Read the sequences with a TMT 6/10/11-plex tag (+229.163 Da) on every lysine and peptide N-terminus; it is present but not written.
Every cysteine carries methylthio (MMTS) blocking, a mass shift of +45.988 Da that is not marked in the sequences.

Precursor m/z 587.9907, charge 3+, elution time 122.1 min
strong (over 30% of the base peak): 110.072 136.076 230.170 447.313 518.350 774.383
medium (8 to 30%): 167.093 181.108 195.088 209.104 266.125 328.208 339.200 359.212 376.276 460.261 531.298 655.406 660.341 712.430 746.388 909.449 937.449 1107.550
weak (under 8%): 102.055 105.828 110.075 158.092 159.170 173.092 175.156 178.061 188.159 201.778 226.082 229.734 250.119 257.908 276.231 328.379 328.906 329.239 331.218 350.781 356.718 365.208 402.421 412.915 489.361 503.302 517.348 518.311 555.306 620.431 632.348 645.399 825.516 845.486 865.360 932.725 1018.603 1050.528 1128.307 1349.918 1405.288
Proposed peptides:
1. ETAENYLGHAAK (high, 99%)
Modified residues: only the fixed ones
Elemental formula: C72[13C]8H126N18[15N]2O24
Intensity explained: 87%
Backbone bonds with an ion: 11 of 11
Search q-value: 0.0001
Species: Oryctolagus cuniculus
Residues whose order the peaks leave open: none
Assigned peaks: 376.276 is y1, 447.313 is y2, 518.350 is y3, 655.406 is y4, 328.208 is y4++, 712.430 is y5, 356.718 is y5++, 825.516 is y6, 359.212 is b1, 460.261 is b2, 531.298 is b3, 660.341 is b4, 774.383 is b5, 937.449 is b6, 1050.528 is b7, 1107.550 is b8, 331.218 is a1, 503.302 is a3, 632.348 is a4, 746.388 is a5, 909.449 is a6, 167.093 is int(GH-CO), 173.092 is int(TA), 181.108 is int(HA-CO), 195.088 is int(GH), 209.104 is int(HA), 266.125 is int(GHA), 102.055 is imm(E), 110.072 is imm(H), 136.076 is imm(Y), 230.170 is intact tag

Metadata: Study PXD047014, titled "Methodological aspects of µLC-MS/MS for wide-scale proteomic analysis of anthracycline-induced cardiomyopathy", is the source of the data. Sample origin: Oryctolagus cuniculus. LV myocardium lysed in SDC/urea, TCEP/MMTS, acetone precipitation, Lys-C/trypsin digestion, TMT 10-plex labelling and pooling, high-pH reversed-phase fractionation, microflow (HALO C18, 1 mm) or nanoflow LC on Q Exactive Plus, positive mode MS2. Sample details: strain: New Zealand White; material: left ventricular myocardium; tmt channels: daunorubicin-treated and saline control, 3 animals each. Digestion enzyme: trypsin. The method of fragmentation was HCD.